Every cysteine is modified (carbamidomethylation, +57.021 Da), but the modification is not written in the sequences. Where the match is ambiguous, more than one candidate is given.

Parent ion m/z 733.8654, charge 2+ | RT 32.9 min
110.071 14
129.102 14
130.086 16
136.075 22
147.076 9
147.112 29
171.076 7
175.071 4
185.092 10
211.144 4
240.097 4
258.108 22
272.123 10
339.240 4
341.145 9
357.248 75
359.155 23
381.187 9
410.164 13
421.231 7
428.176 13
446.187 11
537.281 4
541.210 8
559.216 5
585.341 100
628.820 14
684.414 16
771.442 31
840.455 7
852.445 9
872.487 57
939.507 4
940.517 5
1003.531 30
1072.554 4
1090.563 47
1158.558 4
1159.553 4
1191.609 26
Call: SSTTSMTSVPMPLK, 99%
Molecular formula: C61H107N15O22S2
Monoisotopic mass: 1465.7157 Da
Backbone bonds with an ion: 10 of 13
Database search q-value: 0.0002
Observed mass: 1465.716 Da
Fragment annotation:
* 147.112 = y1
* 357.248 = y3
* 585.341 = y5
* 684.414 = y6
* 771.442 = y7
* 872.487 = y8
* 1003.531 = y9
* 1090.563 = y10
* 1191.609 = y11
* 175.071 = b2
* 129.102 = y1-H2O
* 130.086 = y1-NH3
* 339.240 = y3-H2O
* 1072.554 = y10-H2O
* 258.108 = b3-H2O
* 359.155 = b4-H2O
* 446.187 = b5-H2O
* 147.076 = a2
* 211.144 = int(PL)

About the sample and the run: The protein sample was treated with trypsin for digestion. The data come from Q Exactive Plus.